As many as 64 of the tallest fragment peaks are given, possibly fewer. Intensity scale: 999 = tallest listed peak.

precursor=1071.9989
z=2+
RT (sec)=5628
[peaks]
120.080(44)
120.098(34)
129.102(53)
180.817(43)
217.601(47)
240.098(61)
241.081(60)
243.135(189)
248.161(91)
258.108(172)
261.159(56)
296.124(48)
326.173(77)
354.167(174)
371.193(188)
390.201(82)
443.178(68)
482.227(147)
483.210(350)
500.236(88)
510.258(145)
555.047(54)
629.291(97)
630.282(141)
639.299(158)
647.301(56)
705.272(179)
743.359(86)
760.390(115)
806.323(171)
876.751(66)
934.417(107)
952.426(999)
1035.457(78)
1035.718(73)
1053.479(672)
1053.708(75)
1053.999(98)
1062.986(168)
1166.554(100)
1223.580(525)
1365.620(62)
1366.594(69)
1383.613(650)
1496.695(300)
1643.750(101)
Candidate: QELEFLC[+57.0215]GITPSEEFDTK, 0.99
Modifications: carbamidomethylation on C7 | Error: +0.3 ppm | Matched intensity: 89% | Backbone bonds with an ion: 12 of 17 | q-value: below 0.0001 | From protein: Fructokinase-like 2 (KIW84_023860, A0A9D4YIK8) | Residues: 422-439 | Observed mass: 2141.983 Da | Residues whose order the peaks leave open: Q1-E2, P11-E13, F15-D16, T17-K18
Ion assignments: 120.080 (immonium F); 129.102 (y1-H2O+); 240.098 (b2-H2O+); 241.081 (b2-NH3+); 243.135 (internal EL); 248.161 (y2+); 258.108 (b2+); 261.159 (internal FL); 354.167 (b3-NH3+); 371.193 (b3+); 390.201 (internal LEF); 443.178 (internal PSEE); 482.227 (b4-H2O+); 483.210 (b4-NH3+); 500.236 (b4+); 510.258 (y4+); 629.291 (b5-H2O+); 630.282 (b5-NH3+); 639.299 (y5+); 647.301 (b5+); 705.272 (internal PSEEFD); 743.359 (b6-NH3+); 760.390 (b6+); 934.417 (y8-H2O+); 952.426 (y8+); 1035.457 (y9-H2O+); 1053.479 (y9+); 1062.986 (p-H2O++); 1166.554 (y10+); 1223.580 (y11+); 1366.594 (y12-NH3+); 1383.613 (y12+); 1496.695 (y13+); 1643.750 (y14+)

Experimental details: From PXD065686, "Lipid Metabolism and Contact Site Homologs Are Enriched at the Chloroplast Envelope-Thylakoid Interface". The specimen is from Lathyrus oleraceus. Proteolytic enzyme: trypsin. These spectra were measured on Orbitrap Eclipse.